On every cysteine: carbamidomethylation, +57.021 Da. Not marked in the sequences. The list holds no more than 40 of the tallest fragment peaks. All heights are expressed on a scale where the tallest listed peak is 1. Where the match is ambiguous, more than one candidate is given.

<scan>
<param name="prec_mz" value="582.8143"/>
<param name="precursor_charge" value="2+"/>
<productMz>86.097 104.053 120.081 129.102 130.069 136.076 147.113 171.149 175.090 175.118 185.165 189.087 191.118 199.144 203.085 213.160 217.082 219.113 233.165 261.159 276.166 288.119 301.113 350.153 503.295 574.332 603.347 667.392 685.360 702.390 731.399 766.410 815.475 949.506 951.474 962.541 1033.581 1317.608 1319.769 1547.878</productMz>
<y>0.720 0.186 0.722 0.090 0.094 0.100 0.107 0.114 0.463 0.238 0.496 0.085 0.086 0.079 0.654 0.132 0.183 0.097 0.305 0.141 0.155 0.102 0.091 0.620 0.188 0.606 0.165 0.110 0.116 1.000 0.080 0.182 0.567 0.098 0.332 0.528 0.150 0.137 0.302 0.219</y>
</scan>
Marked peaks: 175.12: y1 +R; 276.17: y2 +T; 503.30: y4 +NI; 574.33: y5 +A; 702.39: y6 +Q; 815.48: y7 +L; 962.54: y8 +F; 1033.58: y9 +A; 203.09: b2 +MA; 350.15: b3 +F; 685.36: y6-NH3; 175.09: a2; 191.12: int. AF-CO; 219.11: int. AF; 233.17: int. FL-CO; 261.16: int. FL; 86.10: immonium L/I; 104.05: immonium M; 120.08: immonium F
ID: MAFLQANITR
Certainty: firm
Calculated monoisotopic mass: 1163.6121 Da | Precursor error: +1.7 ppm | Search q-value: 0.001

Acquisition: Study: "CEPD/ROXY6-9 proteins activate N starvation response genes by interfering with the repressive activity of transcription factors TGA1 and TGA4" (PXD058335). Sample origin: Arabidopsis thaliana. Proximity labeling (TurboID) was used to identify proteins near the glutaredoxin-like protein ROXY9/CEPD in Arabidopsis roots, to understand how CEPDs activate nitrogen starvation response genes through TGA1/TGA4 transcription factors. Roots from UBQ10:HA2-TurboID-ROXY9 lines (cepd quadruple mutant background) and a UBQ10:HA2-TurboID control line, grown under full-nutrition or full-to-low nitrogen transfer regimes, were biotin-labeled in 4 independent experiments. Conditions of this sample: strain: Col-0; material: root; treatment: biotin 150 µM, 1 h; extract: streptavidin pull-down of biotinylated proteins. Proteins were subjected to digestion with trypsin. The peptides were measured on Q Exactive HF. Processing: isotope clusters collapsed and converted to charge 1; other peaks left as measured.